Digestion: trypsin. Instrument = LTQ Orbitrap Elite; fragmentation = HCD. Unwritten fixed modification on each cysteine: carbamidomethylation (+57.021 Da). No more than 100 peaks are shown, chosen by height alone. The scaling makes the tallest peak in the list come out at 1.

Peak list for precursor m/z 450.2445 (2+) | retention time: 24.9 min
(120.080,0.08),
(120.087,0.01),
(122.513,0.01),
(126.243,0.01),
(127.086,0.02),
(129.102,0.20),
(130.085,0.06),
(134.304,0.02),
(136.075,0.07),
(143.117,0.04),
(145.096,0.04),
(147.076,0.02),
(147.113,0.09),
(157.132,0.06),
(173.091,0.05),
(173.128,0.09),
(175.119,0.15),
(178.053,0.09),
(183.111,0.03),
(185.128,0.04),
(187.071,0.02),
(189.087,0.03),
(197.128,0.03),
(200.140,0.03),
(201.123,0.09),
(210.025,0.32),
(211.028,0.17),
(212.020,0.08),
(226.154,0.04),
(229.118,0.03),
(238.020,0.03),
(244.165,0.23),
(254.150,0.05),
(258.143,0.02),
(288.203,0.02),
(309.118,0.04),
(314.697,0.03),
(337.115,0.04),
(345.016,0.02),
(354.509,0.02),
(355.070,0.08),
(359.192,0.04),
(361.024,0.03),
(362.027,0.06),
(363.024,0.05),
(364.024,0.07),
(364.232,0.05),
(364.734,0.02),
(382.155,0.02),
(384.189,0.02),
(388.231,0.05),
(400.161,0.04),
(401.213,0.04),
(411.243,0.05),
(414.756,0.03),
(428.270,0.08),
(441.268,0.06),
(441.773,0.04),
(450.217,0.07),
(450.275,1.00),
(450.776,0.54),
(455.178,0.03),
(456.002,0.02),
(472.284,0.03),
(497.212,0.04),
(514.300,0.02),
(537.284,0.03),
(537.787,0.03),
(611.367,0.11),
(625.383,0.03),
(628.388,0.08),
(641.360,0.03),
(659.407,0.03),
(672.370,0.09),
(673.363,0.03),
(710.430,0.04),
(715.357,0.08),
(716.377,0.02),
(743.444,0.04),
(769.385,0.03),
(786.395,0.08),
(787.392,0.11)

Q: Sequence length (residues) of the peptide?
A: Peptide length = 8 residues.

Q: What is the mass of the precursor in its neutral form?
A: Result 898.474 Da; calc: (m/z − 1.00728) × 2.

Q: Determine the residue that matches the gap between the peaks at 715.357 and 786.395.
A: The match is alanine (A): gap 71.038, residue mass 71.037.

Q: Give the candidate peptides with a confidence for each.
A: LADQLDPK (prob. 0.99)

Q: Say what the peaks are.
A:
129.102: y1-H2O
130.085: y1-NH3
147.113: y1
157.132: a2
185.128: b2
226.154: y2-H2O
244.165: y2
359.192: y3
472.284: y4
715.357: y6
786.395: y7

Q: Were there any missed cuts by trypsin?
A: There are none.

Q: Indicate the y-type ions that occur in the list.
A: y1, y2, y3, y4, y6 and y7.